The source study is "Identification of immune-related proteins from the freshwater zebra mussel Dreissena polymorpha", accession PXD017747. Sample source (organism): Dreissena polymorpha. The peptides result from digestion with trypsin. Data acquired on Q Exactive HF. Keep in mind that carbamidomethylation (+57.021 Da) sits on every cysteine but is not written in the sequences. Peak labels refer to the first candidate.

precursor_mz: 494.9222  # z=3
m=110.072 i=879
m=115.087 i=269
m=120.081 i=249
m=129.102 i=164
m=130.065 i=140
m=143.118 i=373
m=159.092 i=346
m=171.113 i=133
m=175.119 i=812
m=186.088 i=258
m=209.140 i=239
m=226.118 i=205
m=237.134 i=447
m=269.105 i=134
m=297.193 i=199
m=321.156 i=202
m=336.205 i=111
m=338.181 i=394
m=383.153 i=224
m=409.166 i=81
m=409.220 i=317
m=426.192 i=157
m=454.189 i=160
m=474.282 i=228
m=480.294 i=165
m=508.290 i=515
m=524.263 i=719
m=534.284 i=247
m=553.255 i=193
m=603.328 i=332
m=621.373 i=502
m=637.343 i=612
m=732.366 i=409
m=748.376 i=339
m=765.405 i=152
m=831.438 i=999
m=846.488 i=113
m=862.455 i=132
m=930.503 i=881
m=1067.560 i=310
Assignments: 110.072 = imm H | 143.118 = a2 | 159.092 = imm W | 171.113 = b2 | 175.119 = y1 | 186.088 = AN internal | 209.140 = HV-28 internal | 237.134 = HV internal | 269.105 = MH internal | 336.205 = HVV internal | 383.153 = NMH internal | 454.189 = ANMH internal | 474.282 = y3 | 534.284 = y8^2 | 553.255 = b5 | 603.328 = y4 | 732.366 = y5 | 831.438 = y6 | 930.503 = y7 | 1067.560 = y8
Top candidate: VANMHVVEEWLR (0.99)
Modified residues: none | Molecular formula: C66H103N19O18S | Cleavages seen: 8 of 11 | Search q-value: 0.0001 | Taxon: Dreissena polymorpha | Observed mass: 1481.745 Da | Order not shown by the fragments: V1-A2, N3-M4, W10-L11
Probably mixed in: ATVHVLPQLWYR (3+, m/z 494.94): 338.181 = y2 | 409.220 = b4 | 508.290 = b5 | 524.263 = y3 | 621.373 = b6 | 637.343 = y4 | 765.405 = y5 | 846.488 = b8 | 862.455 = y6